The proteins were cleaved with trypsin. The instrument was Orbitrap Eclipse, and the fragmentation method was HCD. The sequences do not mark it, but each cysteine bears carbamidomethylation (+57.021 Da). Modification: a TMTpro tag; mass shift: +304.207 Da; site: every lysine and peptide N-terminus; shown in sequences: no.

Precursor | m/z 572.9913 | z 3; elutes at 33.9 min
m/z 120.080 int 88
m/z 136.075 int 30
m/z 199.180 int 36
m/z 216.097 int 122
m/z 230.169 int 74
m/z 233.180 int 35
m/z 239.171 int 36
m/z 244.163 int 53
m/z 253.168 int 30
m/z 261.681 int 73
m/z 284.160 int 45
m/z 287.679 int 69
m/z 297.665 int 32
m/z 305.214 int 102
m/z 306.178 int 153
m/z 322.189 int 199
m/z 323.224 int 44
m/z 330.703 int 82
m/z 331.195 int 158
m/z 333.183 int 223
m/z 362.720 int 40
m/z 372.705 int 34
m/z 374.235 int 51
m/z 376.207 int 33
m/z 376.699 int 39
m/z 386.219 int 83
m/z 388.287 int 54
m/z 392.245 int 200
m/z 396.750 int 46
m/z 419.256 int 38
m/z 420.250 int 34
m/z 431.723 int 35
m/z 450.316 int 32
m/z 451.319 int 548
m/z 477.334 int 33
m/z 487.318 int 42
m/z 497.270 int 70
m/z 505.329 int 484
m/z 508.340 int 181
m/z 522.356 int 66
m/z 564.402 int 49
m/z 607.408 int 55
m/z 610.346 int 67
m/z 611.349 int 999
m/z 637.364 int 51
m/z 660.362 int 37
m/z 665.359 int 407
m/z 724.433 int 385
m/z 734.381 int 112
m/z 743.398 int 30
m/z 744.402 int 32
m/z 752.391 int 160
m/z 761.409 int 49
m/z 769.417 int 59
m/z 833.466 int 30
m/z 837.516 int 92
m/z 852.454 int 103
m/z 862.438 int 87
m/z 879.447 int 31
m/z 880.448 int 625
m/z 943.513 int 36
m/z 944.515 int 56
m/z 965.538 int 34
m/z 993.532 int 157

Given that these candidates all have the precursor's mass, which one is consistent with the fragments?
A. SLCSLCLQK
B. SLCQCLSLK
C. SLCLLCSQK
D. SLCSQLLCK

The answer is D, SLCSQLLCK. Matched b and y ions by option: 5 for A, 5 for B, 4 for C and 12 for D.

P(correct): 99%
Peak assignments: 451.319 (y1) | 611.349 (y2) | 306.178 (y2^2+) | 724.433 (y3) | 362.720 (y3^2+) | 837.516 (y4) | 392.245 (b1) | 505.329 (b2) | 665.359 (b3) | 752.391 (b4) | 880.448 (b5) | 993.532 (b6) | 297.665 (y2-17^2+) | 487.318 (b2-18) | 734.381 (b4-18) | 862.438 (b5-18) | 477.334 (a2) | 637.364 (a3) | 852.454 (a5) | 965.538 (a6) | 216.097 (int. SQ) | 305.214 (cleaved tag)